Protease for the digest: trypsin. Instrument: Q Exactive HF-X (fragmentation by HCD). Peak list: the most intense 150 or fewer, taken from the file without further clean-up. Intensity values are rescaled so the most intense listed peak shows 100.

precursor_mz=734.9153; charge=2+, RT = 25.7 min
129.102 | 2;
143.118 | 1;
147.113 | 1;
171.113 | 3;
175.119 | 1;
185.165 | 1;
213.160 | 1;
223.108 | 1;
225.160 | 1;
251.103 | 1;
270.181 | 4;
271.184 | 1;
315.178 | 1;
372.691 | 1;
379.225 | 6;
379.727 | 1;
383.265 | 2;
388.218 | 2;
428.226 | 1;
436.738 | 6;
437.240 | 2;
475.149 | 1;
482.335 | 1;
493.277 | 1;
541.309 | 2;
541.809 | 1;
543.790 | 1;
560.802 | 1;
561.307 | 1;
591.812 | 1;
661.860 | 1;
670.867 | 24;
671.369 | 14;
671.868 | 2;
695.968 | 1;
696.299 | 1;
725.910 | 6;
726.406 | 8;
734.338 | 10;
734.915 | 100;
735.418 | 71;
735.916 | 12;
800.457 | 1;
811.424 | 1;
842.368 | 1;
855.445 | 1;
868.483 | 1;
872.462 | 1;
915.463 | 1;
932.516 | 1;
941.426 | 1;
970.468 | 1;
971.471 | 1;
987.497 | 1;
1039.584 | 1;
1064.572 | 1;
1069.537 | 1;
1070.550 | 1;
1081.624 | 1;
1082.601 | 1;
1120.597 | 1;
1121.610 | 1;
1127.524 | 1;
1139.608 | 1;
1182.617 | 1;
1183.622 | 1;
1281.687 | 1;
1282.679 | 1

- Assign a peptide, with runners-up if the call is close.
  AVVIVDDRGRPSGK
Conf.: near certain

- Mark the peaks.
  - p²⁺, 734.915
- p²⁺ isotope, 735.418
- p²⁺ 2nd isotope, 735.916
- p-NH3²⁺, 726.406
- y8²⁺, 436.738
- y7²⁺, 379.225
- p-H2O²⁺, 725.910
- b3, 270.181
- b2, 171.113
- y1-H2O, 129.102
- y8²⁺ isotope, 437.240
- b10²⁺, 541.309
- b4, 383.265
- y4, 388.218
- y7²⁺ isotope, 379.727
- a2, 143.118
- y10-NH3, 1069.537
- b10²⁺ isotope, 541.809
- b13²⁺, 661.860
- y1, 147.113
- y9-NH3, 970.468
- y11-NH3, 1182.617
- int(VI-CO), 185.165
- b5, 482.335
- y8, 872.462
- y11-NH3²⁺, 591.812
- int(VI), 213.160
- y10-NH3 isotope, 1070.550
- b3 isotope, 271.184
- y8-NH3²⁺, 428.226
- y9-NH3 isotope, 971.471
- y8-NH3, 855.445
- y11-NH3 isotope, 1183.622
- y12-NH3, 1281.687
- b8, 868.483
- y10²⁺, 543.790
- y9, 987.497
- y12-NH3 isotope, 1282.679

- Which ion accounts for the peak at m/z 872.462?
  For m/z 872.462, the assignment is y8: the last 8 residues (DRGRPSGK), charge 1+.

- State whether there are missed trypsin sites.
  The enzyme failed to cut after R8, giving a count of 1.